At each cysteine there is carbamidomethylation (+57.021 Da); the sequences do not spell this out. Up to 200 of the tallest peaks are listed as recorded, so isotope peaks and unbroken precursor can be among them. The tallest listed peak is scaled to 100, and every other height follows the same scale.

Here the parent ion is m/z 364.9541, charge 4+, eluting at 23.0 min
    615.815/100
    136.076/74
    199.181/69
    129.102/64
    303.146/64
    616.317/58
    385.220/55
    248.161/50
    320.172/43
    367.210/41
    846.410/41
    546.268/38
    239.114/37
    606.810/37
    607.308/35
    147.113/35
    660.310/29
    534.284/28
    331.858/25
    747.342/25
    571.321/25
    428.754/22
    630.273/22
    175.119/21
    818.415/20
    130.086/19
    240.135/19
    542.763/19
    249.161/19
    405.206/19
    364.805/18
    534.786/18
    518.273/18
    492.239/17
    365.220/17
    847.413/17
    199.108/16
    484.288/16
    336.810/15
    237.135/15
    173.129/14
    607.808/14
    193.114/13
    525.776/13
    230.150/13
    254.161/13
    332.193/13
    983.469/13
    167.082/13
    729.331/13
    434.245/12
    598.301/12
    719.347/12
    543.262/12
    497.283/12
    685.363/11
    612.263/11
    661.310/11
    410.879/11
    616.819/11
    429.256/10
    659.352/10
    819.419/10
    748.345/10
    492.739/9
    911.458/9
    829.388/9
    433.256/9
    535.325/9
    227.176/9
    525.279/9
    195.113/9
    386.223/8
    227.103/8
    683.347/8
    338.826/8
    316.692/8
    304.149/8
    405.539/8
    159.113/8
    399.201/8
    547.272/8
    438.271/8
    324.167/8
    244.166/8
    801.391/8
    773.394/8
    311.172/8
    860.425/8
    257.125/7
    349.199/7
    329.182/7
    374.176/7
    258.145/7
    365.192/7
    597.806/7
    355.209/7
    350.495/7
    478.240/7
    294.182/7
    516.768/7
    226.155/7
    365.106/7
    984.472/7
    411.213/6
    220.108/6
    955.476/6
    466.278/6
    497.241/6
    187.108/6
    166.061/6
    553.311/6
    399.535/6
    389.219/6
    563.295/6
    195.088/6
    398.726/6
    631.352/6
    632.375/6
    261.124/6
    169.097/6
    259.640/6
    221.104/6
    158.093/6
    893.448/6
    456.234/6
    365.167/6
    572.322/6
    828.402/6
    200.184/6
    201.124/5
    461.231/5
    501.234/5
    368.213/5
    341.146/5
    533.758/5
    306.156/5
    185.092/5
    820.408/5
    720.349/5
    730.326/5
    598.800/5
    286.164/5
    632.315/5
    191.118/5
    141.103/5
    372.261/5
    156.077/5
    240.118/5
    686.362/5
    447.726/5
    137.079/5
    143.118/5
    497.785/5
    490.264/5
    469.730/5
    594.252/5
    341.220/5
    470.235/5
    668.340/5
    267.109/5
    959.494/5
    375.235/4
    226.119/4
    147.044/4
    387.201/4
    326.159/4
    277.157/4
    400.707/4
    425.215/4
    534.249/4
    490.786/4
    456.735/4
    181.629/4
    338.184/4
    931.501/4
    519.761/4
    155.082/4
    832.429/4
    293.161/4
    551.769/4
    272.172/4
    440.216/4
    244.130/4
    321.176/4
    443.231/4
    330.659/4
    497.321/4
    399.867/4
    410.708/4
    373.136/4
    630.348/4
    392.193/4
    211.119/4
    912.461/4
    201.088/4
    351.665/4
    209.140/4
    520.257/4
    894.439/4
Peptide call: LLYRPENSVHTK - firm
Modified residues: none
Elemental formula: C65H105N19O19
Species: Cricetulus griseus
Observed mass: 1455.787 Da
Peak identities:
  147.113 y1
  248.161 y2
  385.220 y3
  193.114 y3 2+
  484.288 y4
  571.321 y5
  286.164 y5 2+
  685.363 y6
  911.458 y8
  456.234 y8 2+
  534.284 y9 2+
  615.815 y10 2+
  410.879 y10 3+
  227.176 b2
  129.102 y1-H2O
  130.086 y1-NH3
  230.150 y2-H2O
  367.210 y3-H2O
  466.278 y4-H2O
  553.311 y5-H2O
  277.157 y5-H2O 2+
  668.340 y6-NH3
  893.448 y8-H2O
  894.439 y8-NH3
  525.279 y9-H2O 2+
  606.810 y10-H2O 2+
  199.181 a2
  306.156 SVH-H2O internal
  320.172 VHT-H2O internal
  324.167 SVH internal
  338.184 VHT internal
  341.146 PEN internal
  425.215 SVHT internal
  433.256 LYR internal
  546.268 YRPE internal
  136.076 Y immonium
  137.079 Y immonium isotope
  200.184 a2 isotope
  321.176 VHT-H2O internal isotope
  368.213 y3-H2O isotope
  386.223 y3 isotope
  411.213 y10 3+ isotope
  456.735 y8 2+ isotope
  534.786 y9 2+ isotope
  547.272 YRPE internal isotope
  572.322 y5 isotope
  607.308 y10-H2O 2+ isotope
  607.808 y10-H2O 2+ 2nd isotope
  616.317 y10 2+ isotope
  616.819 y10 2+ 2nd isotope
  686.362 y6 isotope
  912.461 y8 isotope

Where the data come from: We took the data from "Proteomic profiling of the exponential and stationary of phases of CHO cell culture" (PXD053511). Origin (species): Cricetulus griseus. The sample: strain: CHO-K1GS (non-antibody producing); material: cell pellet; medium: CD FortiCHO with 4 mM L-glutamine; treatment: cycloheximide before harvest; dose: 100 µg/ml for 5 min; time: 96 h (exponential phase). Digestion protease: trypsin. Acquisition details: instrument Orbitrap Eclipse, fragmentation HCD.